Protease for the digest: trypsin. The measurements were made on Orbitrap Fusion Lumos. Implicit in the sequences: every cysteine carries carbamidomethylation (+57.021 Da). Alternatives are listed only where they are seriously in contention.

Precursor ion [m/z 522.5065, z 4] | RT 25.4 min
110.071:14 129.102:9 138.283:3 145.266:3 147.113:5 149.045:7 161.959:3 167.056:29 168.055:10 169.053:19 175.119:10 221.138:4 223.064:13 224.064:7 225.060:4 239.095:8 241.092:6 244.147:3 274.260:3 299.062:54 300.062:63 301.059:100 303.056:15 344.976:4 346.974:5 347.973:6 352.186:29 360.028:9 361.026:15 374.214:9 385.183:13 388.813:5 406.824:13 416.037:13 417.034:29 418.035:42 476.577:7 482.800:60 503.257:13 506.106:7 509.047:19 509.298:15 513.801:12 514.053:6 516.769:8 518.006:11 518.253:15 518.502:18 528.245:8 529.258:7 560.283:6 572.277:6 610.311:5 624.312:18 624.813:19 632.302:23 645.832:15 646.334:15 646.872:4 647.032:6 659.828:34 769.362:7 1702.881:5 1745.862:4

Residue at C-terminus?
R = arginine.

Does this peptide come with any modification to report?
No, there is none to report.

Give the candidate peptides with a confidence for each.
QRRFDSELSQAHEEAQR (prob. 99%)

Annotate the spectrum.
b11^2+ = 659.828 | b5^2+ = 352.186 | y5 = 632.302 | b10^2+ isotope = 624.813 | p-NH3^4+ isotope = 518.502 | b10^2+ = 624.312 | p-NH3^4+ = 518.253 | imm H = 110.071 | y6^2+ = 385.183 | y4 = 503.257 | p-H2O^4+ = 518.006 | y1 = 175.119 | y3 = 374.214 | y9^2+ = 528.245 | b8^2+ = 516.769 | y6 = 769.362 | b9^2+ = 560.283 | b3^2+ = 221.138

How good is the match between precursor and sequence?
The theoretical value, m/z 522.5058, yields a relative error of +1.4 ppm.